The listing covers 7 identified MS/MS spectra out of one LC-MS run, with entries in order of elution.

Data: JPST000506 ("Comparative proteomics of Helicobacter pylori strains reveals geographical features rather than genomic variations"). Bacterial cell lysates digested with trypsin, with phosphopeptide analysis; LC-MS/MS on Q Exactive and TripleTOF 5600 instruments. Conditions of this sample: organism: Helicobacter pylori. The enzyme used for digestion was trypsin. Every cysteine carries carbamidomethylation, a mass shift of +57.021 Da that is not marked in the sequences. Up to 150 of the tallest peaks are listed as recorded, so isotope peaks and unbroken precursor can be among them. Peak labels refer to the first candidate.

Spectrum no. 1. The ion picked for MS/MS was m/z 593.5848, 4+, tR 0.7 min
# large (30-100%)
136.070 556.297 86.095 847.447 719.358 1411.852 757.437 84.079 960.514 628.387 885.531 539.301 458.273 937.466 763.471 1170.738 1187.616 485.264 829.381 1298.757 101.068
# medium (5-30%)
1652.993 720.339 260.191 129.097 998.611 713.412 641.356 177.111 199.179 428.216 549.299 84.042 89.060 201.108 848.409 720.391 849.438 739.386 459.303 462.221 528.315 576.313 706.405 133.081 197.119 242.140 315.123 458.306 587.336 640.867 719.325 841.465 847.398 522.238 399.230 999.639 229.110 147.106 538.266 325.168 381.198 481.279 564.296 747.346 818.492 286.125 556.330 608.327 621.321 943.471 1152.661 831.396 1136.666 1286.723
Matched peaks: 260.191: y2, 458.306: y4, 628.387: y6, 757.437: y7, 885.531: y8, 998.611: y9, 1298.757: y12, 1411.852: y13, 1652.993: y15, 485.264: b4, 556.297: b5, 719.358: b6, 847.447: b7, 960.514: b8, 640.867: y12-H2O++, 641.356: y12-NH3++, 818.492: y15-NH3++, 943.471: b8-NH3, 84.079: K-NH3 immonium, 86.095: L/I immonium
Top candidate: KINEAYQILQTALKEGLPTLK
Confidence: fairly confident
Modifications: none; Monoisotopic mass: 2370.3522 Da; Error: -17.8 ppm; Explained intensity: 40%; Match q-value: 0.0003; Organism: Helicobacter pylori

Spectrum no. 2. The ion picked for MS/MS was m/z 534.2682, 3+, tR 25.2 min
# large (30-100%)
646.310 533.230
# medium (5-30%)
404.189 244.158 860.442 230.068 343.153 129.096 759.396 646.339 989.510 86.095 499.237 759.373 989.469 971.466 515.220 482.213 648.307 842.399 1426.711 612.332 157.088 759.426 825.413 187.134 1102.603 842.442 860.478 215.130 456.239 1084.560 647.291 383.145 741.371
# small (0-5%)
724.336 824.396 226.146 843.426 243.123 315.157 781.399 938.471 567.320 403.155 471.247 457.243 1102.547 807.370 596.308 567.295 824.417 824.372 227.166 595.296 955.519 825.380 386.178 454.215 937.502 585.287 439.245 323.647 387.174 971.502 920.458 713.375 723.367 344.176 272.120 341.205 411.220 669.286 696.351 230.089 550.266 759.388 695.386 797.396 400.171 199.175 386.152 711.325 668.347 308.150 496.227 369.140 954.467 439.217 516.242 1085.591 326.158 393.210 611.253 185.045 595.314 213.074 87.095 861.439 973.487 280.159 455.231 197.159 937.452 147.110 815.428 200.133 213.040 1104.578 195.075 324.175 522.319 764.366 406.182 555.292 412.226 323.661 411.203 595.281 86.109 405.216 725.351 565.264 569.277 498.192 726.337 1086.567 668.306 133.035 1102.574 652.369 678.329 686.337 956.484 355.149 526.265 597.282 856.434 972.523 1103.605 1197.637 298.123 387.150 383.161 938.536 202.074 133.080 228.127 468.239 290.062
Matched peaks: 147.110: y1, 404.189: y3, 646.310: y5, 323.661: y5++, 759.396: y6, 860.442: y7, 989.510: y8, 1102.603: y9, 272.120: b3, 499.237: b5, 612.332: b6, 741.371: b7, 842.442: b8, 955.519: b9, 1197.637: b11, 387.174: y3-NH3, 515.220: y4-H2O, 315.157: y5-NH3++, 843.426: y7-NH3, 971.502: y8-H2O, 1084.560: y9-H2O, 1426.711: y12-H2O, 369.140: b4-NH3, 482.213: b5-NH3, 595.314: b6-NH3, 723.367: b7-H2O, 724.336: b7-NH3, 824.417: b8-H2O, 825.413: b8-NH3, 937.502: b9-H2O, 938.471: b9-NH3, 713.375: a7, 344.176: LET internal, 456.239: DNLL internal, 516.242: LLEC internal, 86.095: L/I immonium, 861.439: y7 iso1, 1103.605: y9 iso1
Top candidate: GVDNLLETLLECPK
Confidence: confident
Modifications: only the fixed ones; Monoisotopic mass: 1599.8178 Da; Error: -21.9 ppm; Explained intensity: 42%; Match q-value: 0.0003; Organism: Helicobacter pylori

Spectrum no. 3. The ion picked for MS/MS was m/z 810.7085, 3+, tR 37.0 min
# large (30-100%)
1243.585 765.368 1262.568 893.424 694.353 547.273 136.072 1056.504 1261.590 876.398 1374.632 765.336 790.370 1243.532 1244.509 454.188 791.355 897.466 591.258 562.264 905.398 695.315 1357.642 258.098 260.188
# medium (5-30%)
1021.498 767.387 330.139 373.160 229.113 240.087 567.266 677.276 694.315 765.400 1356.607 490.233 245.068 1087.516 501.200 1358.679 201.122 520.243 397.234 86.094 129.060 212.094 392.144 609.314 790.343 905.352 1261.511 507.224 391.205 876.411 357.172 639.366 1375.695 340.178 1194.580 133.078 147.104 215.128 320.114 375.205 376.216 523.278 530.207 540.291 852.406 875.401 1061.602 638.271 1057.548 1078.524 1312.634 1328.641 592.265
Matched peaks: 547.273: y5, 694.353: y6, 765.368: y7, 893.424: y8, 1056.504: y9, 357.172: b3, 1261.590: b10, 1374.632: b11, 876.411: y8-NH3, 520.243: y9-NH3++, 1078.524: y18-NH3++, 454.188: b4-H2O, 567.266: b5-H2O, 852.406: b7-H2O, 1243.532: b10-H2O, 1357.642: b11-NH3, 392.144: FED internal, 86.094: L/I immonium
Top candidate: EQVDIREFEDLYQAFGDDIK
Confidence: fairly confident
Modifications: none; Monoisotopic mass: 2429.1387 Da; Error: -14.4 ppm; Explained intensity: 31%; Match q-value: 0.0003; Organism: Helicobacter pylori

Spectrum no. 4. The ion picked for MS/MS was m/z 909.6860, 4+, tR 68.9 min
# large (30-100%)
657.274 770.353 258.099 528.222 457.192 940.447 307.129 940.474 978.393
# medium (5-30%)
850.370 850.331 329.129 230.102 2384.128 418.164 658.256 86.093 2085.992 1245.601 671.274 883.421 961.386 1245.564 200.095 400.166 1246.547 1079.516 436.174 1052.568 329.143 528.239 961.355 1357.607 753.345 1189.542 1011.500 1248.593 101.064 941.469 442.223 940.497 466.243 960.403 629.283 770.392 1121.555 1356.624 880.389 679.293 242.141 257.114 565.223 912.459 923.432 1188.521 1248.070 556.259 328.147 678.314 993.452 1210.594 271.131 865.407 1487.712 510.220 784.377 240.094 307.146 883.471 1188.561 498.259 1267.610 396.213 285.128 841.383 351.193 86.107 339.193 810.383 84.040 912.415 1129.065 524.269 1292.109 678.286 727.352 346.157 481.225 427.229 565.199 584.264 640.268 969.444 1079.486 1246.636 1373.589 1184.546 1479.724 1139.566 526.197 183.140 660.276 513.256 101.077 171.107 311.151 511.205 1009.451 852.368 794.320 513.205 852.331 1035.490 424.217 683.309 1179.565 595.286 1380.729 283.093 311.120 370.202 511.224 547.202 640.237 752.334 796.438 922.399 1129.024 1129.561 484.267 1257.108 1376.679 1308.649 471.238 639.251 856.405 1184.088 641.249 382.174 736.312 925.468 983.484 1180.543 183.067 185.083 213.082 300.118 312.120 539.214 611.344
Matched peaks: 307.146: y2, 565.223: y4, 678.314: y5, 850.370: y7, 1188.561: y10, 1245.564: y11, 2085.992: y18, 2384.128: y21, 940.474: b9, 1380.729: b13, 960.403: y8-H2O, 961.386: y8-NH3, 1356.624: y12-NH3, 382.174: b4-H2O, 923.432: b9-NH3, 941.469: b9 iso1
Top candidate: AEAQAEILNLAKQVANNFHSIQGPIQGDLEECK
Confidence: fairly confident
Modifications: only the fixed ones; Monoisotopic mass: 3634.8050 Da; Error: -24.8 ppm; Explained intensity: 13%; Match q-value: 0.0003

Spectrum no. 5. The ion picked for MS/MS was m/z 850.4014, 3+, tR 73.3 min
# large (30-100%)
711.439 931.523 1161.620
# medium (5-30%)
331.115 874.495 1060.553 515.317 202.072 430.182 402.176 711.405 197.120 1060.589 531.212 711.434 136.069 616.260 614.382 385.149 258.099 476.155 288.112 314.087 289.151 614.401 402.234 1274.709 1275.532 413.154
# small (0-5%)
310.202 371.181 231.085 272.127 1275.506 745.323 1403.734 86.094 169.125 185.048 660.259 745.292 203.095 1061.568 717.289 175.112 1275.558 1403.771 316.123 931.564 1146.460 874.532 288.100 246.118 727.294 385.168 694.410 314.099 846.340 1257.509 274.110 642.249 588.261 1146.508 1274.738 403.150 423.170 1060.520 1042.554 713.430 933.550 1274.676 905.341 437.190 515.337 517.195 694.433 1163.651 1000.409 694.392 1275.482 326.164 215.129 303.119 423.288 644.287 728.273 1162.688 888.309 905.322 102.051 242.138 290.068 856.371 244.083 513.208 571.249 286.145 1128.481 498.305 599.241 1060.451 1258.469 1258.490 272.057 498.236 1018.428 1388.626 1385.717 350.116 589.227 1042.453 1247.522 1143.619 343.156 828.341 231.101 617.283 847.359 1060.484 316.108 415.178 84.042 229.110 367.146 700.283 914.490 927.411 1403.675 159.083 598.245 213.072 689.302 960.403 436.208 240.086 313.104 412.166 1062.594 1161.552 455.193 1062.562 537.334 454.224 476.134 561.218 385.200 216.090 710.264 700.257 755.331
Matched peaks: 515.337: y4, 614.401: y5, 711.439: y6, 874.532: y7, 931.523: y8, 1060.589: y9, 1161.620: y10, 1274.709: y11, 1403.771: y12, 1060.520: y17++, 745.323: b6, 905.341: b7, 1018.428: b8, 1146.508: b9, 1275.532: b10, 1388.626: b11, 498.305: y4-NH3, 694.433: y6-NH3, 1042.554: y9-H2O, 1143.619: y10-H2O, 1385.717: y12-H2O, 314.099: b3-NH3, 599.241: b5-NH3, 727.294: b6-H2O, 888.309: b7-NH3, 1000.409: b8-H2O, 1128.481: b9-H2O, 1257.509: b10-H2O, 1258.490: b10-NH3, 86.094: L/I immonium
Top candidate: SNEVWECLQEITEGYPVLLNR
Confidence: confident
Modifications: only the fixed ones; Monoisotopic mass: 2548.2268 Da; Error: -17.4 ppm; Explained intensity: 41%; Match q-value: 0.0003; Organism: Helicobacter pylori

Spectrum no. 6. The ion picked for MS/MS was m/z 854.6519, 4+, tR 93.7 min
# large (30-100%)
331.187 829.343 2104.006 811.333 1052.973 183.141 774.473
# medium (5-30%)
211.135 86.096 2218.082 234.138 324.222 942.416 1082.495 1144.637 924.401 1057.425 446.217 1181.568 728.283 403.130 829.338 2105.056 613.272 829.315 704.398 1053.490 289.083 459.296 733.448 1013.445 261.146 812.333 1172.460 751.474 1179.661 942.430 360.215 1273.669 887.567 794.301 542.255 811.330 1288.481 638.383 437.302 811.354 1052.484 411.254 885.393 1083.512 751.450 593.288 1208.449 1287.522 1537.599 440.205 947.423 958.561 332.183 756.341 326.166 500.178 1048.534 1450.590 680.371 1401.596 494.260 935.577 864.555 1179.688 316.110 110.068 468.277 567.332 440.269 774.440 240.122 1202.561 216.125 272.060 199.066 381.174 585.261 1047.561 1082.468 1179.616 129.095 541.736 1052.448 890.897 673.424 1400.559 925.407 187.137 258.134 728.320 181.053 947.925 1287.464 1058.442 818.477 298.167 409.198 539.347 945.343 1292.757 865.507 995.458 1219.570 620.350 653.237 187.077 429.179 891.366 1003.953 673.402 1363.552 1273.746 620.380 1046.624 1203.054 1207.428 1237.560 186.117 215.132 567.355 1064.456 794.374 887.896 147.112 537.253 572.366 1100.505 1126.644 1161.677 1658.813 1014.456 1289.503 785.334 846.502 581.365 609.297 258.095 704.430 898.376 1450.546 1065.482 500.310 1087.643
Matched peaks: 147.112: y1, 446.217: y4, 593.288: y5, 756.341: y6, 885.393: y7, 1057.425: y9, 1172.460: y10, 1287.522: y11, 1400.559: y12, 890.897: y16++, 947.423: y17++, 1003.953: y18++, 2104.006: y19, 1052.484: y19++, 403.130: b3, 613.272: b5, 829.343: b7, 942.430: b8, 1013.445: b9, 1100.505: b10, 811.333: b7-H2O, 924.401: b8-H2O, 995.458: b9-H2O, 1082.495: b10-H2O, 1181.568: b11-H2O, 326.166: PID internal, 411.254: PLIS internal, 468.277: PLISG internal, 86.096: L/I immonium, 110.068: H immonium, 812.333: b7-H2O iso1, 925.407: b8-H2O iso1, 947.925: y17++ iso1, 1014.456: b9 iso1
Top candidate: CQNPIDTLASVLPLISGVHLDDGDEYFDPSK
Confidence: fairly confident
Modifications: only the fixed ones; Monoisotopic mass: 3414.6290 Da; Error: -14.8 ppm; Explained intensity: 28%; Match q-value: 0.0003; Organism: Helicobacter pylori

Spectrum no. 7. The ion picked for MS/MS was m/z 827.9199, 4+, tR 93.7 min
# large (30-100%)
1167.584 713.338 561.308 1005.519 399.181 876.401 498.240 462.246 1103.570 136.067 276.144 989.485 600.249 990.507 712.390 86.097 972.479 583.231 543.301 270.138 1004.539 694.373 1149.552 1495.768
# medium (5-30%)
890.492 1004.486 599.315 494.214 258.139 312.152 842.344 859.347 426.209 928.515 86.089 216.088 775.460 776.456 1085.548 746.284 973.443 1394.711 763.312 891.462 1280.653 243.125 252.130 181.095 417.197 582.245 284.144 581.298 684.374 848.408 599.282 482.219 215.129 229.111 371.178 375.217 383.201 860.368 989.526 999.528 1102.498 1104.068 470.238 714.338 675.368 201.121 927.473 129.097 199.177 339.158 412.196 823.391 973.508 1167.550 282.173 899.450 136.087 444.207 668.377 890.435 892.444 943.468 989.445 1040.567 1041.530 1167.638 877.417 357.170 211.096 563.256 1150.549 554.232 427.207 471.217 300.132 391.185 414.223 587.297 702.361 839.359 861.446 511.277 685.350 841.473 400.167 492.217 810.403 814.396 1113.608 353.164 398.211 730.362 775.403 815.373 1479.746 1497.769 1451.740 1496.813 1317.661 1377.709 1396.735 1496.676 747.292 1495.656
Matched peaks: 375.217: y3, 462.246: y4, 775.460: y7, 890.492: y8, 1004.539: y9, 1167.584: y10, 1280.653: y11, 1394.711: y12, 1495.768: y13, 357.170: b3, 600.249: b5, 713.338: b6, 876.401: b7, 989.485: b8, 258.139: y2-H2O, 543.301: y5-H2O, 1149.552: y10-H2O, 339.158: b3-H2O, 582.245: b5-H2O, 583.231: b5-NH3, 972.479: b8-NH3, 1085.548: b9-NH3, 685.350: a6, 848.408: a7, 1103.570: precursor+++, 444.207: NDTI internal, 471.217: NENL internal, 86.097: L/I immonium, 714.338: b6 iso1, 1150.549: y10-H2O iso1
Top candidate: IENENLYLIPTAEVTLTNLYNDTIVSVEK
Confidence: fairly confident
Modifications: none; Monoisotopic mass: 3307.7075 Da; Error: -17.2 ppm; Explained intensity: 32%; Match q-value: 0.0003; Organism: Helicobacter pylori